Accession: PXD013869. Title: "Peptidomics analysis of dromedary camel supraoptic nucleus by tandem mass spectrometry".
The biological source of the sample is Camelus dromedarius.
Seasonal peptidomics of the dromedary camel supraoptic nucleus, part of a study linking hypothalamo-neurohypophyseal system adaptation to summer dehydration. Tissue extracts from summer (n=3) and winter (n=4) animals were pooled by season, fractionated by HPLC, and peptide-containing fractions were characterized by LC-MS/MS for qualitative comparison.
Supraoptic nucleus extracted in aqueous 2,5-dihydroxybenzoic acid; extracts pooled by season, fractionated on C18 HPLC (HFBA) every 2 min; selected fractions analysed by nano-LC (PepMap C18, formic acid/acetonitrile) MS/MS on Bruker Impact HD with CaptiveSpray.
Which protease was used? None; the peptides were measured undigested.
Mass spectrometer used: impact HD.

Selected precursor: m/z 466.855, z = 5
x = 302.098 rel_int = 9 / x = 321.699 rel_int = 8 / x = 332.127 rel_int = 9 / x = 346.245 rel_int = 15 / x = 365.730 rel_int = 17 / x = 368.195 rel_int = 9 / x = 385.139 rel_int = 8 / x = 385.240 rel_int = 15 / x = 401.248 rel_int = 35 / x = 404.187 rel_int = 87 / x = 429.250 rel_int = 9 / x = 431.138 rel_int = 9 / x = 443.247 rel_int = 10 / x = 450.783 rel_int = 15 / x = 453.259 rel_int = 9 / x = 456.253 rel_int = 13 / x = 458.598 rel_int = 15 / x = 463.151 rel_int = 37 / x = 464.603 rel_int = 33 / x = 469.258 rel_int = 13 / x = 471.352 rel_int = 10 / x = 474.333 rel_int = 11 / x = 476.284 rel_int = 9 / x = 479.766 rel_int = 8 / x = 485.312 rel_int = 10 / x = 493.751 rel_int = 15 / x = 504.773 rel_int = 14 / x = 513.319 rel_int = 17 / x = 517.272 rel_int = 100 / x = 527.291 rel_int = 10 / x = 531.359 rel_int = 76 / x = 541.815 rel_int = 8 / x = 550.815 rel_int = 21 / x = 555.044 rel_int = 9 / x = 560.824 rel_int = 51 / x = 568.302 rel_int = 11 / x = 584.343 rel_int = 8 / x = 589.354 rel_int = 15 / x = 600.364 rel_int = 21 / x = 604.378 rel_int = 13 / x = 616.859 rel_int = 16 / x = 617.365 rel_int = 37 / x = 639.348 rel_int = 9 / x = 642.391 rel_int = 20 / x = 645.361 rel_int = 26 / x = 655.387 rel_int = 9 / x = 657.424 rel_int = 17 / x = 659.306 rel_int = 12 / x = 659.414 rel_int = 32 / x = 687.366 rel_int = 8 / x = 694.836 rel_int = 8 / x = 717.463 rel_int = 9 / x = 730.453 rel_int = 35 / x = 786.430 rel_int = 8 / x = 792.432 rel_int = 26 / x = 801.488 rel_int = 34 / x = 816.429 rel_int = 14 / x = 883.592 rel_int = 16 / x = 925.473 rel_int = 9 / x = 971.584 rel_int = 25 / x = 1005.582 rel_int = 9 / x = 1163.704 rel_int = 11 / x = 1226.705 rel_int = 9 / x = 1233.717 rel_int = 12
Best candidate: LGDEETVRKAMEAVAAQGKAKK
Confidence in the match: very likely, 90%
Other contenders: none
Modifications: none
Calculated monoisotopic mass: 2329.2424 Da
Matched intensity: 32%
Backbone bonds with an ion: 10 of 21
From protein: Phosphoglycerate mutase (Cadr_000009383, A0A5N4DKB4)
Taxon: Camelus dromedarius
Observed mass: 2329.239 Da
Annotated peaks:
302.098  GDE internal
321.699  y6-17(2+)
332.127  AME internal
346.245  y3
365.730  y7(2+)
401.248  y8(2+)
431.138  GDEE internal
450.783  y9(2+)
474.333  y4
531.359  y5
541.815  y11-18(2+)
550.815  y11(2+)
639.348  y18(3+)
642.391  y6-17
659.414  y6
730.453  y7
801.488  y8
971.584  y10